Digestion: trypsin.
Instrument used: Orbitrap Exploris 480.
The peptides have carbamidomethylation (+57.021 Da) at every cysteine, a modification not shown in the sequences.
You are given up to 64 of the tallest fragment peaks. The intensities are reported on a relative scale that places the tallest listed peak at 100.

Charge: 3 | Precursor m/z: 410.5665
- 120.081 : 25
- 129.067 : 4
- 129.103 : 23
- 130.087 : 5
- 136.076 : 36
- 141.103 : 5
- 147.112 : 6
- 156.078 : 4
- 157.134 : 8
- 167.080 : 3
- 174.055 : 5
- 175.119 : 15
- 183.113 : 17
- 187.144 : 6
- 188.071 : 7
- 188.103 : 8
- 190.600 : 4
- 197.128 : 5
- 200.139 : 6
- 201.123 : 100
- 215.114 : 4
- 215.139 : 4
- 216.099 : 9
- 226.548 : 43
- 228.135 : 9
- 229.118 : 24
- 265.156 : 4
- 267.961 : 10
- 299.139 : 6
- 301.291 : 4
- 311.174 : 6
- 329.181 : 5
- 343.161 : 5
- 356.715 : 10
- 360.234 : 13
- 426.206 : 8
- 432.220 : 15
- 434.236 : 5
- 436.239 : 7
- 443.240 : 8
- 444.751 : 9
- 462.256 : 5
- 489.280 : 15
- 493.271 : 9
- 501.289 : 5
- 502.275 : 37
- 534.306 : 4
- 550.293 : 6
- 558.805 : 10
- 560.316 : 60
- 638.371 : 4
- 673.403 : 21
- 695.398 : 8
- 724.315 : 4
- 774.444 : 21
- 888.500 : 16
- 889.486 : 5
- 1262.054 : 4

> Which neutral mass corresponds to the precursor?
1228.678 Da, obtained as 3 × (m/z − 1.00728).

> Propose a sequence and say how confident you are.
LDLNTLAEGRK [99%]

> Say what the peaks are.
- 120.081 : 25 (n/a)
- 129.067 : 4 (n/a)
- 129.103 : 23 (y1-H2O)
- 130.087 : 5 (y1-NH3)
- 136.076 : 36 (n/a)
- 141.103 : 5 (n/a)
- 147.112 : 6 (y1)
- 156.078 : 4 (n/a)
- 157.134 : 8 (n/a)
- 167.080 : 3 (n/a)
- 174.055 : 5 (n/a)
- 175.119 : 15 (n/a)
- 183.113 : 17 (n/a)
- 187.144 : 6 (internal-TL-CO)
- 188.071 : 7 (n/a)
- 188.103 : 8 (internal-NT-CO)
- 190.600 : 4 (n/a)
- 197.128 : 5 (internal-TL-H2O)
- 200.139 : 6 (internal-LN-CO)
- 201.123 : 100 (a2)
- 215.114 : 4 (n/a)
- 215.139 : 4 (internal-TL)
- 216.099 : 9 (internal-NT)
- 226.548 : 43 (n/a)
- 228.135 : 9 (internal-LN)
- 229.118 : 24 (b2)
- 265.156 : 4 (n/a)
- 267.961 : 10 (n/a)
- 299.139 : 6 (n/a)
- 301.291 : 4 (n/a)
- 311.174 : 6 (internal-LNT-H2O)
- 329.181 : 5 (internal-LNT)
- 343.161 : 5 (internal-DLN)
- 356.715 : 10 (n/a)
- 360.234 : 13 (y3)
- 426.206 : 8 (n/a)
- 432.220 : 15 (n/a)
- 434.236 : 5 (n/a)
- 436.239 : 7 (y8-NH3(2+))
- 443.240 : 8 (n/a)
- 444.751 : 9 (y8(2+))
- 462.256 : 5 (n/a)
- 489.280 : 15 (y4)
- 493.271 : 9 (n/a)
- 501.289 : 5 (y9(2+))
- 502.275 : 37 (n/a)
- 534.306 : 4 (n/a)
- 550.293 : 6 (y10-NH3(2+))
- 558.805 : 10 (y10(2+))
- 560.316 : 60 (y5)
- 638.371 : 4 (n/a)
- 673.403 : 21 (y6)
- 695.398 : 8 (n/a)
- 724.315 : 4 (n/a)
- 774.444 : 21 (y7)
- 888.500 : 16 (y8)
- 889.486 : 5 (n/a)
- 1262.054 : 4 (n/a)

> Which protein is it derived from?
Large ribosomal subunit protein uL1 (rplA, H9UCM6), residues 225 to 235.

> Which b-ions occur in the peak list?
b2.